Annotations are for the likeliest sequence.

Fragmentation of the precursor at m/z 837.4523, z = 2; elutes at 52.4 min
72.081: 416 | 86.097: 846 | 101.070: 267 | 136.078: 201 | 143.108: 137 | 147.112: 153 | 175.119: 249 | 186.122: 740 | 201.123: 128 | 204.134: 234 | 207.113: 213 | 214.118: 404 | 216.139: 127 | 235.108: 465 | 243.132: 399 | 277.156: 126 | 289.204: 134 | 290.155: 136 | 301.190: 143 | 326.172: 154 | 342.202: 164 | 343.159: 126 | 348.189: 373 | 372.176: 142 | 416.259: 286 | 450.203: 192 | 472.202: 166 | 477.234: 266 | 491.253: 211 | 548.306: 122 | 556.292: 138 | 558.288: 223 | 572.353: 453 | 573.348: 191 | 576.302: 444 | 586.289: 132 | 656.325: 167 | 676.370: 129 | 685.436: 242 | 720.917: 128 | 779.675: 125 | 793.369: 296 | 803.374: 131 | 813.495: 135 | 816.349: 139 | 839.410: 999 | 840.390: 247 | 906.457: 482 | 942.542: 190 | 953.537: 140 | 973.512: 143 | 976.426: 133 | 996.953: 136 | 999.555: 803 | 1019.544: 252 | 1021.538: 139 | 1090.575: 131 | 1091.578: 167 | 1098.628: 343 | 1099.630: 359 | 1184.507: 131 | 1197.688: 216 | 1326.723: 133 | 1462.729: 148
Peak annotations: y1 +R (175.12); y3 +QL (416.26); y5 +GV (572.35); y6 +L (685.44); y7 +Q (813.50); y8 +E (942.54); y9 +G (999.56); y10 +V (1098.63); y11 +V (1197.69); y12 +E (1326.72); b2 +SF (235.11); b3 +I (348.19); b4 +E (477.23); b5 +V (576.30); b5-H2O (558.29); a2 (207.11); a5 (548.31); IEV internal (342.20); V immonium (72.08); L/I immonium (86.10); Q immonium (101.07); y10 isotope (1099.63)
Candidate peptides:
1. SFIEVVGEQLGVQLR (prob. 0.90)
Calculated mass: 1672.9148 Da; Explained intensity: 45%; Bonds covered: 11 of 14; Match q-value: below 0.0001; Observed mass: 1672.890 Da

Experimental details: The material is from Pseudomonas putida KT2440. Sample conditions: strain: KT2440; material: cell pellet; time: 10 hours. Digestion enzyme: trypsin. Spectra were acquired on 6550 iFunnel Q-TOF LC/MS.